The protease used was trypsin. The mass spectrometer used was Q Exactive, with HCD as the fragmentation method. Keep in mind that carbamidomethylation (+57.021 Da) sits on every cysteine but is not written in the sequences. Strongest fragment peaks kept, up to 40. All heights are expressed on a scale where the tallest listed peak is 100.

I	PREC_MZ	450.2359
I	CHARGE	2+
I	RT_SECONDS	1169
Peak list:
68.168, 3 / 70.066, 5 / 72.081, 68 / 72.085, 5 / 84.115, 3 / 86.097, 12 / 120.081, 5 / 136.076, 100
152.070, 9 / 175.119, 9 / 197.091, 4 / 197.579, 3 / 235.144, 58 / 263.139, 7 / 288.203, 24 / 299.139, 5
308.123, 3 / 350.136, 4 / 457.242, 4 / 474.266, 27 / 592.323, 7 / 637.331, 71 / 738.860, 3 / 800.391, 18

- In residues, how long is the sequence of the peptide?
  Residues: 7.

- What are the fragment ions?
  136.076	imm Y
637.331	y5
72.081	imm V
235.144	a2
474.266	y4
288.203	y2
800.391	y6
86.097	imm L/I
175.119	y1
263.139	b2
350.136	internal YGE
457.242	y4-NH3

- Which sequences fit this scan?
  VYYGEIR
Conf.: very strong
Close rivals: none

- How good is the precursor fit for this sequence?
  The error is +2.6 ppm relative to the theoretical m/z of 450.2347.